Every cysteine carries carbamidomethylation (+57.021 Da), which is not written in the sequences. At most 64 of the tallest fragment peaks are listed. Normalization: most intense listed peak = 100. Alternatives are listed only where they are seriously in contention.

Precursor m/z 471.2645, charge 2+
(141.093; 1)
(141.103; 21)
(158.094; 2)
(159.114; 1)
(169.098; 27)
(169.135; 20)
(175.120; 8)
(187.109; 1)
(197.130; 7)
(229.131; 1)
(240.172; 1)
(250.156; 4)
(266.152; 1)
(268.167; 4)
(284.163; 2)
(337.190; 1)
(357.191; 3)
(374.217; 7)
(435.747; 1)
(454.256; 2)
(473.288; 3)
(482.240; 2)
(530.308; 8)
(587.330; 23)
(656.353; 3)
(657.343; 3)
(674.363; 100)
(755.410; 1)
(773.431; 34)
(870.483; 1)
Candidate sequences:
1. APVSGGVGAAR (99%)
Precursor error: +5.7 ppm
Share of listed intensity explained: 98%
Source protein: 3-hydroxyisobutyrate dehydrogenase, mitochondrial (HIBADH, P31937)
Neutral mass: 940.514 Da
Residues the ladder does not order: G8-A10
Explained peaks:
141.10 → a2
158.09 → y1-NH3
159.11 → internal-VS-CO
169.10 → b2
169.14 → internal-PV-CO
175.12 → y1
187.11 → internal-VS
197.13 → internal-PV
229.13 → y2-NH3
240.17 → a3
250.16 → b3-H2O
266.15 → internal-PVS-H2O
268.17 → b3
284.16 → internal-PVS
337.19 → b4-H2O
357.19 → y4-NH3
374.22 → y4
435.75 → y10^2+
473.29 → y5
530.31 → y6
587.33 → y7
656.35 → y8-H2O
657.34 → y8-NH3
674.36 → y8
773.43 → y9
870.48 → y10

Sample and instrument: The sample derives from Homo sapiens. Fragmentation type: HCD.